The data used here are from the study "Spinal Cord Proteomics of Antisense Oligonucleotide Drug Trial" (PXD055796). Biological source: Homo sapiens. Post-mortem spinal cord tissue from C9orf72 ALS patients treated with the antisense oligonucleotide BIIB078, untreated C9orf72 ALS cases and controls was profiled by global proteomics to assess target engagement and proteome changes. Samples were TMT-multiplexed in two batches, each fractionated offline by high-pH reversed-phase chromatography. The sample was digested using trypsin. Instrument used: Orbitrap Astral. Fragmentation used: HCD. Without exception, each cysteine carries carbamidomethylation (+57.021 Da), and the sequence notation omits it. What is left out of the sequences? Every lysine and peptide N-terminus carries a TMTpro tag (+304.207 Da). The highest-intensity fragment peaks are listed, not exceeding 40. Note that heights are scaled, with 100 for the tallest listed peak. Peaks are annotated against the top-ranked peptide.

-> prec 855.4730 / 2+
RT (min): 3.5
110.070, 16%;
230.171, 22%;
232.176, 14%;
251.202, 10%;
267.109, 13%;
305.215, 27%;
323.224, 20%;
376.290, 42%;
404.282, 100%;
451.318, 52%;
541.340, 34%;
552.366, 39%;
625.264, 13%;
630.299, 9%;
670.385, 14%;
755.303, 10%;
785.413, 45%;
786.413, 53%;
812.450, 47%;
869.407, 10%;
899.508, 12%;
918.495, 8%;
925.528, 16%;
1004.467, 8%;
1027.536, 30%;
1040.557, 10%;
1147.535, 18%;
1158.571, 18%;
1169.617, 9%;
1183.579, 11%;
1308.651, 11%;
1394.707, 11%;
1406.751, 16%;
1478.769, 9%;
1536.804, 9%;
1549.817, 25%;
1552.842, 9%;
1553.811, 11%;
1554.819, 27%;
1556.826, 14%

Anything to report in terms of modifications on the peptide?
No, nothing to report.

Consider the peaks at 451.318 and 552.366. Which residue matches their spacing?
The gap equals 101.048 and corresponds to threonine (T), which has a residue mass of 101.048.

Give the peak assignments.
110.07 [imm. H] | 267.11 [internal HE] | 305.22 [cleaved tag] | 376.29 [a1] | 404.28 [b1] | 451.32 [y1] | 541.34 [b2] | 552.37 [y2] | 670.39 [b3] | 785.41 [b4] | 812.45 [y4] | 925.53 [y5] | 1027.54 [b6] | 1040.56 [y6] | 1158.57 [b7]

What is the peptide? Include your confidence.
#1 VHEDIEMTK (confidence 0.99)

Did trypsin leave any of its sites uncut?
The peptide contains none.

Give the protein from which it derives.
Excitatory amino acid transporter 2 (SLC1A2, P43004), residues 510 to 518.

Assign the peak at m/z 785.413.
Identity of m/z 785.413: b4 - the first 4 residues (VHED), charge 1+.

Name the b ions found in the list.
b1, b2, b3, b4, b6 and b7.